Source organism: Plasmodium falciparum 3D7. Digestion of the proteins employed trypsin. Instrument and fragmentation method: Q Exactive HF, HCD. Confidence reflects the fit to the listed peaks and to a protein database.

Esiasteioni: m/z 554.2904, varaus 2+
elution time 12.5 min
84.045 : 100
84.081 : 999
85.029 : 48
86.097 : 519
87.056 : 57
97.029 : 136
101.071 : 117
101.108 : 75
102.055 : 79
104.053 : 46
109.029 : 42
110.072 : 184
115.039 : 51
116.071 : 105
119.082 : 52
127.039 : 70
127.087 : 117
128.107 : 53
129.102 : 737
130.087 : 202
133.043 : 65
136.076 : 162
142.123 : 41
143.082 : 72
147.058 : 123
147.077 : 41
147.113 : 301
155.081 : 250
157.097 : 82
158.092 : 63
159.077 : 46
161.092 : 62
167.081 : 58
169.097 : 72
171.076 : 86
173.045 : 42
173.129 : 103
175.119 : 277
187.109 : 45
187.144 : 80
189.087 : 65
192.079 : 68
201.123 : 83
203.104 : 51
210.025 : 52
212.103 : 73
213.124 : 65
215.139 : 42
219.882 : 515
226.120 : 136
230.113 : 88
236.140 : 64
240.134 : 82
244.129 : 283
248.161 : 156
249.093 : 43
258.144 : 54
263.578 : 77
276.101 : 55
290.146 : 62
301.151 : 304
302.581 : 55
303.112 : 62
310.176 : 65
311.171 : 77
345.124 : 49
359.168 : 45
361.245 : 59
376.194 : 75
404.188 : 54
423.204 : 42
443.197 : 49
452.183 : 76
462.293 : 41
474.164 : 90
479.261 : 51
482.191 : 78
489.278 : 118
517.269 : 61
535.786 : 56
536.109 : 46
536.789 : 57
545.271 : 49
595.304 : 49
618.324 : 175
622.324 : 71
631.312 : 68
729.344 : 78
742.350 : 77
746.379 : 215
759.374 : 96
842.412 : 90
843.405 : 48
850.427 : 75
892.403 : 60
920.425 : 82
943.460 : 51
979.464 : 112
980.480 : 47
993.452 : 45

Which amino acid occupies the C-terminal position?
Lysine, i.e. K.

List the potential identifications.
KEEVC(+57.02)TLTK
Conf.: 0.99

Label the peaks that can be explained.
84.08 [Imm-K-NH3], 129.10 [y1-H2O], 86.10 [Imm-L/I], 147.11 [y1], 130.09 [y1-NH3], 248.16 [y2], 84.05 [Imm-E-H2O], 842.41 [b7-H2O], 240.13 [b2-H2O], 102.06 [Imm-E], 101.11 [a1], 850.43 [y7], 622.32 [y5], 133.04 [Imm-C(cam)], 361.25 [y3], 258.14 [b2], 943.46 [b8-H2O], 462.29 [y4]

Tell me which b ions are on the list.
b2.

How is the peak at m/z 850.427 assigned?
The peak at m/z 850.427 comes from y7, that is, the last 7 residues (EVCTLTK), charge 1+.